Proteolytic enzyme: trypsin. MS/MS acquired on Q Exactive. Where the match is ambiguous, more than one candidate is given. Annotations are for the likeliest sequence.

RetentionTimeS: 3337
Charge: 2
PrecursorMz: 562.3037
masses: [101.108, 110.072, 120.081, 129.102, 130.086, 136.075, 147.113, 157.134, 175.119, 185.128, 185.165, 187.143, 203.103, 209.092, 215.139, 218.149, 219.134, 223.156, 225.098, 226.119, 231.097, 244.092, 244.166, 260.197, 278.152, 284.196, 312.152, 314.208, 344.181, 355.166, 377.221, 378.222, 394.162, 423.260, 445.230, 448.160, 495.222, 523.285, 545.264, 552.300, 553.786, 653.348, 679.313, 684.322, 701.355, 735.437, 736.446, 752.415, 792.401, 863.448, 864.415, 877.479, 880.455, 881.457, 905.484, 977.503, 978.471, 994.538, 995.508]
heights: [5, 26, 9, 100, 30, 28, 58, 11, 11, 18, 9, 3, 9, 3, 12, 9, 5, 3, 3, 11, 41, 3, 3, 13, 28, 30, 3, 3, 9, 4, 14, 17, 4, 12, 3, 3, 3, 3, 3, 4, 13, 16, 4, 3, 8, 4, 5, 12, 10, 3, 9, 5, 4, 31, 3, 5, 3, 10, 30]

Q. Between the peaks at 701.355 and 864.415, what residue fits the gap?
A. The match is tyrosine (Y): gap 163.060, residue mass 163.063.

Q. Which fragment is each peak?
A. 147.113: y1 +K, 260.197: y2 +L, 423.260: y3 +Y, 552.300: y4 +E, 653.348: y5 +T, 752.415: y6 +V, 881.457: y7 +E, 995.508: y8 +N, 701.355: b6, 864.415: b7 +Y, 977.503: b8 +L, 129.102: y1-H2O, 130.086: y1-NH3, 863.448: y7-H2O, 978.471: y8-NH3, 226.119: b2-NH3, 355.166: b3-NH3, 684.322: b6-NH3, 101.108: a1, 553.786: precursor-NH3++, 394.162: internal TEY, 136.075: immonium Y

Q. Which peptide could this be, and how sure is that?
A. KNEVTEYLK
Confidence: near certain, 99%

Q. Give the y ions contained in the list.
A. y1, y2, y3, y4, y5, y6, y7 and y8.